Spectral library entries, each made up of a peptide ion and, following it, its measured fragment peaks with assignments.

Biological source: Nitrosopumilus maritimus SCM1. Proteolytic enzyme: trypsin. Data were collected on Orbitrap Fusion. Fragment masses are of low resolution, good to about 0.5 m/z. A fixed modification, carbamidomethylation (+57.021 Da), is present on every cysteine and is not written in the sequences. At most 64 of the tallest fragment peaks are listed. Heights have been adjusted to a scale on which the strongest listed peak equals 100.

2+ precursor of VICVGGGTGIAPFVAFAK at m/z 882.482
136.12 16
147.17 13 y1
185.25 32 a2
213.24 34 b2
214.21 13
218.18 12 y2
232.20 40
244.16 21
245.15 13
260.15 22
282.24 37
311.23 13
317.18 14
330.25 16
339.25 12
355.28 12 b3-H2O
357.26 23
365.32 13 y3
373.24 88 b3
374.25 23 b3 isotope
381.28 18
415.32 12
416.25 17
431.27 11
436.33 26 y4
456.40 32
458.32 12
535.37 15 y5
593.41 12
614.42 14
615.44 14
772.43 12
779.52 58 y7
780.52 41
783.58 20
789.49 77
790.53 37
791.52 11
850.61 43 y8
851.56 38
919.52 17
936.58 39
937.61 19
967.54 23 b11-H2O
968.00 51
968.50 32
969.01 18
1020.67 30 y10
1021.67 28
1032.56 11
1094.68 15
1121.69 14 y11
1122.69 13
1178.74 20 y12
1179.70 16 y12 isotope
1208.61 13
1235.74 27 y13
1236.75 30
1292.79 91 y14
1293.76 100
1294.79 29
1391.79 32 y15
1392.82 24 y15 isotope
1552.85 13
Certainty: secure, 99%

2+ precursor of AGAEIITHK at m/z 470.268
101.12 22 a2
102.13 12
110.10 14 Imm-H
129.12 100 b2
130.14 13
147.14 20 y1
155.10 38
173.15 18
187.18 20
200.17 49 b3
201.12 31
225.18 10
226.18 11
239.18 20
244.23 19
258.16 21
259.25 10
266.22 21 y2-H2O
270.74 9
284.23 45 y2
291.51 12
291.85 12
297.32 17
301.17 14
329.23 30 b4
361.75 25
362.32 16
362.75 11
363.77 43
367.28 11 y3-H2O
371.27 16
385.30 59 y3
386.30 12 y3 isotope
406.26 25 y7++
406.80 12
411.21 58
411.74 18
412.24 9
414.31 12 a5
434.82 33 y8++
435.30 19
442.26 11 b5
459.75 46
460.25 26
498.39 72 y4
499.37 21 y4 isotope
508.27 18
508.76 10
540.40 23
541.44 13
611.46 89 y5
612.44 32 y5 isotope
629.36 14
647.36 11
656.28 12
722.44 18 y6-H2O
723.48 12
726.47 23
740.50 56 y6
741.46 23 y6 isotope
811.54 25 y7
812.50 13 y7 isotope
868.56 25 y8
869.52 14 y8 isotope
Certainty: secure, 99%